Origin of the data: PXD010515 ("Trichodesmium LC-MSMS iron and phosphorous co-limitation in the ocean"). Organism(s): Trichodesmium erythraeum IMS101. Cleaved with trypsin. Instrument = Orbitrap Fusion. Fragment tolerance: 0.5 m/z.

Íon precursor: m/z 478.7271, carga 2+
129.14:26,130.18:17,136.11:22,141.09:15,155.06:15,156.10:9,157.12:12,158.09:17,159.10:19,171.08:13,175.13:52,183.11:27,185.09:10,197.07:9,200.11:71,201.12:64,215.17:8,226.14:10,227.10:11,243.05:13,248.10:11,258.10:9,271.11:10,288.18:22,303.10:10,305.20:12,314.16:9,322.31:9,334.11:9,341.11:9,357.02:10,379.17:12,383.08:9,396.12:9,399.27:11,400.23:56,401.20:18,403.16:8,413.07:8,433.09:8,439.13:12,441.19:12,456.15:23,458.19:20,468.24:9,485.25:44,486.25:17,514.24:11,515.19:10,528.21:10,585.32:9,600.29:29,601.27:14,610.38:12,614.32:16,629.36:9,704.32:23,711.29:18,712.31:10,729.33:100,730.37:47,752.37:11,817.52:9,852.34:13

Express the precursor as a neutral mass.
Take the m/z, subtract 1.00728, multiply what remains by 2, and you get 955.440 Da.

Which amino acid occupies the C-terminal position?
Arginine, written R.

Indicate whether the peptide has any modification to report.
No modifications to list.

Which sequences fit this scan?
NIEDYFR - 99%

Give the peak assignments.
136.11 [imm. Y] | 157.12 [y1-H2O+] | 158.09 [y1-NH3+] | 175.13 [y1+] | 200.11 [a2+] | 305.20 [y2-NH3+] | 322.31 [y2+] | 357.02 [b3+] | 468.24 [y3-NH3+] | 485.25 [y3+] | 486.25 [y3+ isotope] | 600.29 [y4+] | 601.27 [y4+ isotope] | 729.33 [y5+] | 730.37 [y5+ isotope]

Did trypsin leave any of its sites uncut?
None.